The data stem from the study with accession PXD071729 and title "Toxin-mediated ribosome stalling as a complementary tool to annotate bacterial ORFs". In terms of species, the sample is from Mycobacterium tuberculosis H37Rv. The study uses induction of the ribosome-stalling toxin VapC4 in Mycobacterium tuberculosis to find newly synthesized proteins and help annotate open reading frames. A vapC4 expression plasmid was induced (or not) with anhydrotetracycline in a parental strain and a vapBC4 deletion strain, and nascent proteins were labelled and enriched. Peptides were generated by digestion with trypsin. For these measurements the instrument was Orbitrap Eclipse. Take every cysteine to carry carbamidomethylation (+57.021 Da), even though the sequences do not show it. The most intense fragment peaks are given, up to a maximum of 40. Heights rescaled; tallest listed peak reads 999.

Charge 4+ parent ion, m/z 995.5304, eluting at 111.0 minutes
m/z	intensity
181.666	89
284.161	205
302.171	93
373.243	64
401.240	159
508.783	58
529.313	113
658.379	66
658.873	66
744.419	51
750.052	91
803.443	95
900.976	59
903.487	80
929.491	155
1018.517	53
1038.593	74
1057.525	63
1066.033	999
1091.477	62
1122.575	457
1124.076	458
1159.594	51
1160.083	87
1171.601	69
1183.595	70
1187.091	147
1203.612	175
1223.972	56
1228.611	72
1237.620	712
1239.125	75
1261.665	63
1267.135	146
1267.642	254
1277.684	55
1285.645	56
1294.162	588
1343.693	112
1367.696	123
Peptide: QALGVEVLSHVISIGASAPYEGPPPRAEDLPAIDASPVR
Conf.: 0.60
Precursor neutral mass: 3978.092 Da
Peak assignments: internal SPV (284.161) | b10-18(2+) (508.783) | y5 (529.313) | b13-18(2+) (658.379) | b13-17(2+) (658.873) | y17(2+) (900.976) | y18(2+) (929.491) | y10 (1038.593) | y21(2+) (1124.076) | y22(2+) (1159.594) | b36(3+) (1203.612) | y25(2+) (1267.135) | y25(2+)+i (1267.642)